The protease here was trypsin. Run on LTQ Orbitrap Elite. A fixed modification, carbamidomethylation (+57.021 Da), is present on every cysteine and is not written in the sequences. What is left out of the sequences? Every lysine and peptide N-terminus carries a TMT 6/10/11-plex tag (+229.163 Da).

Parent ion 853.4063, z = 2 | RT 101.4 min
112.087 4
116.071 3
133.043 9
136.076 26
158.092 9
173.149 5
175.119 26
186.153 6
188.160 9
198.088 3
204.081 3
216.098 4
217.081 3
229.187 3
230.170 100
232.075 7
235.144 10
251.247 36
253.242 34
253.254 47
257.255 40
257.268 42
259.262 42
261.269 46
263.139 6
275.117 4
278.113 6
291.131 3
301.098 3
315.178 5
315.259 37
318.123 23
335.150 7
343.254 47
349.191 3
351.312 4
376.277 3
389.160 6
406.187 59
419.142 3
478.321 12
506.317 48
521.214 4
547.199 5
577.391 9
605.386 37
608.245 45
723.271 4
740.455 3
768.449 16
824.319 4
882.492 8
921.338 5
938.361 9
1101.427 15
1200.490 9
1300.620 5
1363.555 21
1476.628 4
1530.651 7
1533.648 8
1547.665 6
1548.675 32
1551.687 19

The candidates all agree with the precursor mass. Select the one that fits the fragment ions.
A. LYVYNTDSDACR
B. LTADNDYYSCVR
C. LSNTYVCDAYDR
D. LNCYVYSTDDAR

A
Number of matched b and y ions: 17 for A, 3 for B, 3 for C and 3 for D.

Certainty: confident, 99%
Peak labels: 112.087 imm R-17; 133.043 imm C(cam); 136.076 imm Y; 158.092 y1-17; 175.119 y1; 198.088 int NT-18; 204.081 int AC-28; 216.098 int NT; 217.081 int TD; 230.170 whole tag; 232.075 int AC; 235.144 int YV-28; 263.139 int YV; 278.113 int YN; 315.259 a1; 318.123 y2-17; 335.150 y2; 343.254 b1; 389.160 y3-17; 406.187 y3; 419.142 int TDSD; 478.321 a2; 506.317 b2; 521.214 y4; 577.391 a3; 605.386 b3; 608.245 y5; 723.271 y6; 740.455 a4; 768.449 b4; 824.319 y7; 882.492 b5; 921.338 y8-17; 938.361 y8; 1101.427 y9; 1200.490 y10; 1300.620 b9; 1363.555 y11